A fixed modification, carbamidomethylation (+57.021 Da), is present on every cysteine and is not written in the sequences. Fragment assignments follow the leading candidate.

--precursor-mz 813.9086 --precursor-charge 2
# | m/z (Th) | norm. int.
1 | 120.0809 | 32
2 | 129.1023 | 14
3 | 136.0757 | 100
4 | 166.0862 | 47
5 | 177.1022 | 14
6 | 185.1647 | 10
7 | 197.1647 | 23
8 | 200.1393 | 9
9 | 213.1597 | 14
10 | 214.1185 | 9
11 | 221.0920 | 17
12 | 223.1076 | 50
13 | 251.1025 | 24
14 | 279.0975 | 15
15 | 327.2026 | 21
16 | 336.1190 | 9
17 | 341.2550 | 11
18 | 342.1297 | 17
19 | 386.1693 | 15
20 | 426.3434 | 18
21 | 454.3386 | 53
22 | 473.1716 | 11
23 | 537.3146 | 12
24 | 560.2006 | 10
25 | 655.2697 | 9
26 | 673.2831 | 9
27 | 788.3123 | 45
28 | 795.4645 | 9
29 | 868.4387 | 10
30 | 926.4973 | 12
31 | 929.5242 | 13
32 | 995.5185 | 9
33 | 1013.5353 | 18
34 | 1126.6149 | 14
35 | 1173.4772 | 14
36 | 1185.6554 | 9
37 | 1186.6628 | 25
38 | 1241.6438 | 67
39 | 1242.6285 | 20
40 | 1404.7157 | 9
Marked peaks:
166.0862	y1 +F
223.1076	y2 +G
386.1693	y3 +Y
1173.4772	y10
341.2550	b3 +KVL
454.3386	b4 +L
795.4645	b7 +PED
926.4973	b8 +M
1013.5353	b9 +S
1126.6149	b10 +I
1241.6438	b11 +D
1404.7157	b12 +Y
995.5185	b9-H2O
426.3434	a4
185.1647	VL-CO internal
213.1597	VL internal
221.0920	YG internal
251.1025	DY-CO internal
279.0975	DY internal
336.1190	DYG internal
342.1297	PED internal
473.1716	PEDM internal
560.2006	PEDMS internal
673.2831	PEDMSI internal
120.0809	imm F
136.0757	imm Y
Sequence: KVLLPEDMSIDYGF
Confidence in the match: firm, 99%
Chemical formula: C75H115N15O23S
Error: +1.0 ppm
Bond coverage: 9 of 13
Organism: Marchantia polymorpha
Measured neutral mass: 1625.803 Da
Order not fixed by the main ion series: K1-L3, P5-D7

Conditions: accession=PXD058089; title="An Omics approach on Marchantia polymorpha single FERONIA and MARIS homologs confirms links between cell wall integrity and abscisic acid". The sample was sourced from Marchantia polymorpha. Experimental condition: run type: fraction series; material: thallus with rhizoids; pooled conditions: Tak-1, Tak-2, Mpfer-1, Mpmri-1; extract: strong cation exchange fractionation; fraction: SCX fraction 7. Enzyme: trypsin. Instrument: Q Exactive Plus; fragmentation: HCD.